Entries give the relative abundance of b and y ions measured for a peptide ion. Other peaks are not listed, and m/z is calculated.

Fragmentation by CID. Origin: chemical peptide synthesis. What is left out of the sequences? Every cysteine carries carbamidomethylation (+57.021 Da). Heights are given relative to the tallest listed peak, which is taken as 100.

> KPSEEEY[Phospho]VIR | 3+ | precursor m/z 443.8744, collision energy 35
<peaks>
- 1042.4128 (6) = b8;
- 943.3445 (24) = b7;
- 759.3437 (10) = y5;
- 700.3148 (27) = b6;
- 630.3011 (100) = y4;
- 601.2605 (6) = y9++;
- 578.2521 (5) = b9++;
- 571.2722 (51) = b5;
- 552.7341 (55) = y8++;
- 521.7101 (22) = b8++;
- 509.2181 (5) = y7++;
- 472.1759 (79) = b7++;
- 387.2714 (82) = y3;
- 380.1755 (48) = y5++;
- 350.6610 (58) = b6++;
- 315.6542 (29) = y4++;
- 313.1870 (5) = b3;
- 288.2030 (95) = y2;
- 286.1397 (4) = b5++;
- 226.1550 (59) = b2;
- 221.6185 (1) = b4++;
- 194.1394 (6) = y3++;
- 175.1190 (24) = y1
</peaks>

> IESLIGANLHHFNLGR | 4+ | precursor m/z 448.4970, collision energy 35
<peaks>
- 674.8653 (22) = y12++;
- 618.3232 (35) = y11++;
- 593.3224 (1) = b11++;
- 589.8125 (4) = y10++;
- 559.9655 (14) = y15+++;
- 556.3341 (1) = b5;
- 554.2939 (23) = y9++;
- 516.9513 (100) = y14+++;
- 497.2725 (2) = y8++;
- 487.9406 (3) = y13+++;
- 440.7305 (5) = y7++;
- 412.5513 (12) = y11+++;
- 393.5441 (1) = y10+++;
- 372.2010 (2) = y6++;
- 369.8651 (1) = y9+++;
- 345.2245 (1) = y3;
- 330.1660 (1) = b3;
- 243.1339 (12) = b2;
- 173.1159 (3) = y3++
</peaks>

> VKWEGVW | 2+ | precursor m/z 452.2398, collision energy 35
<peaks>
- 804.4039 (10) = y6;
- 699.3824 (100) = b6;
- 676.3090 (26) = y5;
- 600.3140 (3) = b5;
- 543.2925 (19) = b4;
- 490.2296 (2) = y4;
- 414.2500 (3) = b3;
- 361.1870 (9) = y3;
- 350.1949 (3) = b6++;
- 304.1656 (3) = y2;
- 228.1707 (11) = b2;
- 205.0972 (57) = y1
</peaks>

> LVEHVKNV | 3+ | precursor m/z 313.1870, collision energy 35
<peaks>
- 479.2613 (2) = b4;
- 459.2926 (3) = y4;
- 412.7349 (100) = y7++;
- 410.7374 (15) = b7++;
- 363.2007 (69) = y6++;
- 360.2242 (3) = y3;
- 298.6794 (18) = y5++;
- 289.6685 (1) = b5++;
- 240.1343 (5) = b4++;
- 230.1499 (2) = y4++;
- 213.1598 (12) = b2;
- 118.0863 (2) = y1
</peaks>

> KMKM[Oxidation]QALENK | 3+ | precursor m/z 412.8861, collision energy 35
<peaks>
- 849.4135 (2) = y7;
- 574.3195 (7) = y5;
- 554.7781 (100) = y9++;
- 545.7728 (14) = b9++;
- 503.2824 (21) = y4;
- 489.2579 (50) = y8++;
- 425.2104 (7) = y7++;
- 424.2301 (5) = b7++;
- 390.1983 (12) = y3;
- 388.2377 (5) = b3;
- 367.6880 (7) = b6++;
- 332.1695 (2) = b5++;
- 261.1557 (62) = y2;
- 260.1427 (5) = b2;
- 147.1128 (7) = y1
</peaks>

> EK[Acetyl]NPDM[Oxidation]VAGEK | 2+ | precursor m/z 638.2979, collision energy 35
<peaks>
- 1146.5459 (2) = y10;
- 1129.4830 (3) = b10;
- 1000.4404 (7) = b9;
- 976.4404 (51) = y9;
- 943.4189 (4) = b8;
- 872.3818 (4) = b7;
- 862.3975 (100) = y8;
- 773.3134 (5) = b6;
- 765.3447 (6) = y7;
- 650.3178 (5) = y6;
- 626.2780 (18) = b5;
- 573.7766 (11) = y10++;
- 565.2451 (7) = b10++;
- 511.2511 (2) = b4;
- 503.2824 (15) = y5;
- 500.7238 (5) = b9++;
- 488.7238 (26) = y9++;
- 472.2131 (5) = b8++;
- 436.6945 (1) = b7++;
- 431.7024 (9) = y8++;
- 414.1983 (9) = b3;
- 404.2140 (18) = y4;
- 387.1603 (2) = b6++;
- 383.1760 (2) = y7++;
- 333.1768 (17) = y3;
- 313.6426 (3) = b5++;
- 300.1554 (8) = b2;
- 276.1554 (9) = y2
</peaks>

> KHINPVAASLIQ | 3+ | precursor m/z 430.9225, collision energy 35
<peaks>
- 1031.5996 (4) = b10;
- 602.3508 (4) = y6;
- 581.8326 (4) = y11++;
- 572.8455 (100) = b11++;
- 516.3035 (18) = b10++;
- 460.2766 (2) = y4;
- 416.2454 (14) = b8++;
- 380.7269 (6) = b7++;
- 379.2452 (2) = b3;
- 373.2445 (6) = y3;
- 345.2083 (6) = b6++;
- 260.1605 (4) = y2;
- 147.0764 (22) = y1
</peaks>

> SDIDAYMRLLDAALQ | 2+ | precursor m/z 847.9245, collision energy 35
<peaks>
- 1548.7727 (14) = b14;
- 1435.6886 (41) = b13;
- 1364.6515 (27) = b12;
- 1293.6144 (17) = b11;
- 1193.6348 (2) = y10;
- 1178.5874 (48) = b10;
- 1065.5034 (5) = b9;
- 1030.5714 (3) = y9;
- 952.4193 (3) = b8;
- 899.5309 (2) = y8;
- 804.4085 (5) = y14++;
- 796.3182 (11) = b7;
- 774.8900 (100) = b14++;
- 743.4298 (2) = y7;
- 718.3480 (60) = b13++;
- 690.3530 (1) = y12++;
- 682.8294 (9) = b12++;
- 665.2777 (3) = b6;
- 647.3108 (3) = b11++;
- 630.3457 (7) = y6;
- 597.3210 (2) = y10++;
- 517.2617 (9) = y5;
- 502.2144 (7) = b5;
- 431.1772 (2) = b4;
- 402.2347 (2) = y4;
- 331.1976 (3) = y3;
- 260.1605 (5) = y2
</peaks>

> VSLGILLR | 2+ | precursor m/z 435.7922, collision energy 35
<peaks>
- 771.5087 (20) = y7;
- 696.4655 (7) = b7;
- 684.4767 (100) = y6;
- 583.3813 (14) = b6;
- 571.3926 (95) = y5;
- 514.3712 (28) = y4;
- 470.2973 (30) = b5;
- 401.2871 (75) = y3;
- 386.2580 (10) = y7++;
- 357.2133 (17) = b4;
- 342.7420 (43) = y6++;
- 300.1918 (9) = b3;
- 288.2030 (29) = y2;
- 286.2000 (2) = y5++;
- 257.6892 (2) = y4++;
- 187.1077 (34) = b2;
- 175.1190 (26) = y1
</peaks>

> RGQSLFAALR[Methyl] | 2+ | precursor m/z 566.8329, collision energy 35
<peaks>
- 976.5574 (37) = y9;
- 944.5312 (100) = b9;
- 919.5359 (12) = y8;
- 831.4471 (58) = b8;
- 791.4774 (13) = y7;
- 760.4100 (23) = b7;
- 704.4454 (11) = y6;
- 689.3729 (15) = b6;
- 591.3613 (14) = y5;
- 542.3045 (10) = b5;
- 472.7693 (2) = b9++;
- 444.2929 (7) = y4;
- 429.2205 (4) = b4;
- 416.2272 (3) = b8++;
- 380.7086 (7) = b7++;
- 373.2558 (4) = y3;
- 345.1901 (2) = b6++;
- 342.1884 (5) = b3;
- 302.2187 (3) = y2;
- 271.6559 (4) = b5++;
- 214.1299 (2) = b2;
- 189.1346 (38) = y1
</peaks>

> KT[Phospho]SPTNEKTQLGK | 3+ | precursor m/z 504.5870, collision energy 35
<peaks>
- 1018.5527 (3) = y9;
- 917.5051 (3) = y8;
- 838.3342 (5) = b7;
- 803.4622 (4) = y7;
- 709.2916 (4) = b6;
- 692.3294 (18) = y12++;
- 683.3242 (9) = b12++;
- 674.4196 (20) = y6;
- 654.8134 (7) = b11++;
- 601.8224 (100) = y11++;
- 598.2714 (5) = b10++;
- 595.2487 (4) = b5;
- 558.3064 (24) = y10++;
- 546.3246 (43) = y5;
- 534.2421 (2) = b9++;
- 509.7800 (3) = y9++;
- 494.2010 (3) = b4;
- 483.7182 (26) = b8++;
- 459.2562 (10) = y8++;
- 445.2769 (6) = y4;
- 419.6707 (2) = b7++;
- 402.2347 (4) = y7++;
- 397.1483 (2) = b3;
- 355.1495 (3) = b6++;
- 337.7134 (12) = y6++;
- 317.2183 (8) = y3;
- 310.1162 (10) = b2;
- 273.6659 (2) = y5++;
- 204.1343 (9) = y2;
- 147.1128 (1) = y1
</peaks>

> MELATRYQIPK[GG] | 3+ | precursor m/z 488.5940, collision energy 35
<peaks>
- 993.4822 (5) = b8;
- 762.4145 (3) = y5;
- 666.8671 (19) = y10++;
- 602.3458 (90) = y9++;
- 599.3511 (3) = y4;
- 553.7868 (48) = b9++;
- 546.2592 (18) = b5;
- 545.8038 (39) = y8++;
- 510.2853 (8) = y7++;
- 497.2448 (10) = b8++;
- 471.2926 (23) = y3;
- 459.7614 (6) = y6++;
- 445.2115 (9) = b4;
- 433.2155 (6) = b7++;
- 381.7109 (5) = y5++;
- 374.1744 (11) = b3;
- 358.2085 (100) = y2;
- 351.6838 (4) = b6++;
- 261.1557 (44) = y1;
- 179.6079 (1) = y2++
</peaks>

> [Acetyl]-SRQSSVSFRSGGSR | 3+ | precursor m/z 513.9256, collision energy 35
<peaks>
- 921.4424 (6) = b8;
- 853.4275 (9) = y8;
- 774.3741 (21) = b7;
- 766.3954 (2) = y7;
- 705.8635 (12) = y13++;
- 687.3420 (38) = b6;
- 683.3289 (55) = b13++;
- 639.8129 (12) = b12++;
- 627.8129 (100) = y12++;
- 619.3270 (58) = y6;
- 611.3022 (15) = b11++;
- 588.2736 (41) = b5;
- 582.7914 (7) = b10++;
- 563.7836 (81) = y11++;
- 539.2755 (17) = b9++;
- 520.2676 (10) = y10++;
- 501.2416 (24) = b4;
- 476.7516 (27) = y9++;
- 463.2259 (63) = y5;
- 461.2249 (10) = b8++;
- 427.2174 (27) = y8++;
- 414.2096 (18) = b3;
- 387.6907 (11) = b7++;
- 383.7014 (17) = y7++;
- 376.1939 (23) = y4;
- 344.1747 (2) = b6++;
- 319.1725 (6) = y3;
- 310.1672 (10) = y6++;
- 294.6404 (1) = b5++;
- 286.1510 (22) = b2;
- 262.1510 (5) = y2;
- 251.1244 (6) = b4++;
- 232.1166 (1) = y5++;
- 207.6084 (9) = b3++;
- 175.1190 (18) = y1
</peaks>

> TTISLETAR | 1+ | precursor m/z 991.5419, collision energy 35
<peaks>
- 890.4942 (28) = y8;
- 817.4302 (13) = b8;
- 789.4465 (38) = y7;
- 746.3931 (7) = b7;
- 676.3624 (33) = y6;
- 645.3454 (15) = b6;
- 589.3304 (27) = y5;
- 516.3028 (6) = b5;
- 476.2463 (18) = y4;
- 403.2187 (7) = b4;
- 347.2037 (100) = y3;
- 316.1867 (1) = b3
</peaks>